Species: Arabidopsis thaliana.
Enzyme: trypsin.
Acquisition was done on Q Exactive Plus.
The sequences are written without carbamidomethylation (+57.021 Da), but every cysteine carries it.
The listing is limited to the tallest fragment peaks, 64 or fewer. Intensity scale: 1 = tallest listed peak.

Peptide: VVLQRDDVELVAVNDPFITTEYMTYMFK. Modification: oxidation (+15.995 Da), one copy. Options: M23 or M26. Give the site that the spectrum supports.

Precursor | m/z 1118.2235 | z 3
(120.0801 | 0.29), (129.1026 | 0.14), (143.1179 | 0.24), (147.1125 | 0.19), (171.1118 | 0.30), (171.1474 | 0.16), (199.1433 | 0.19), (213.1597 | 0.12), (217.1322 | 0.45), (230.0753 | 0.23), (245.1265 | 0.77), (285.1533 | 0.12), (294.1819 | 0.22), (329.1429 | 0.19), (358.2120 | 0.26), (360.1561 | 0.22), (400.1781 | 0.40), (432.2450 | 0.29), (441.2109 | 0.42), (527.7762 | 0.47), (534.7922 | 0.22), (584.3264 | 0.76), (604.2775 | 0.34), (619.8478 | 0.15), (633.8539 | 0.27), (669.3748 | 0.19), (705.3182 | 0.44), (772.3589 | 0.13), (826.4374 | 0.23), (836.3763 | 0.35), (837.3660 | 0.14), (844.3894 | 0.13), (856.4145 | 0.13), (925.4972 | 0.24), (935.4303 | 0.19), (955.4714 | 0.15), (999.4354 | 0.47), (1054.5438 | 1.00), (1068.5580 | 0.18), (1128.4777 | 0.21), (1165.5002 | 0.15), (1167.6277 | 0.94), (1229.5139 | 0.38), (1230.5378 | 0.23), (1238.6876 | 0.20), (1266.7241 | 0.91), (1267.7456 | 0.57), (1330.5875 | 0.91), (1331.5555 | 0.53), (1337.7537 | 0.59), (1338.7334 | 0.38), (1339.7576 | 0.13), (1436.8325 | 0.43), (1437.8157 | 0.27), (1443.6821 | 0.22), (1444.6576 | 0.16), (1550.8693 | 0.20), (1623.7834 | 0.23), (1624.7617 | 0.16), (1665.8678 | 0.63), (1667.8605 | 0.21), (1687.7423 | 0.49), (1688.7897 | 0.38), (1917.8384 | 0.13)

The peptide is VVLQRDDVELVAVNDPFITTEYMTYM(ox)FK; the site is M26. Supporting ion data: y3 at 441.2109, y4 at 604.2775 and y5 at 705.3182. Fit: M26, not M23.

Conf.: 99%
Matched peaks: 120.08 [imm. F]; 129.10 [y1-H2O]; 143.12 [int(VA-CO)]; 147.11 [y1]; 171.11 [int(VA)]; 171.15 [a2]; 199.14 [b2]; 213.16 [int(VL)]; 217.13 [int(PF-CO)]; 230.08 [int(ND)]; 245.13 [int(PF)]; 285.15 [int(AVN)]; 294.18 [y2]; 329.14 [int(VND)]; 358.21 [int(PFI)]; 360.16 [int(DPF)]; 441.21 [y3]; 527.78 [b9++]; 584.33 [b10++]; 604.28 [y4]; 633.85 [b11++]; 669.37 [b12++]; 705.32 [y5]; 826.44 [b7]; 836.38 [y6]; 844.39 [y13++]; 925.50 [b8]; 935.43 [y7-CH4SO]; 999.44 [y7]; 1054.54 [b9]; 1128.48 [y8]; 1167.63 [b10]; 1229.51 [y9]; 1266.72 [b11]; 1330.59 [y10]; 1337.75 [b12]; 1436.83 [b13]; 1443.68 [y11]; 1550.87 [b14]; 1665.87 [b15]; 1687.74 [y13]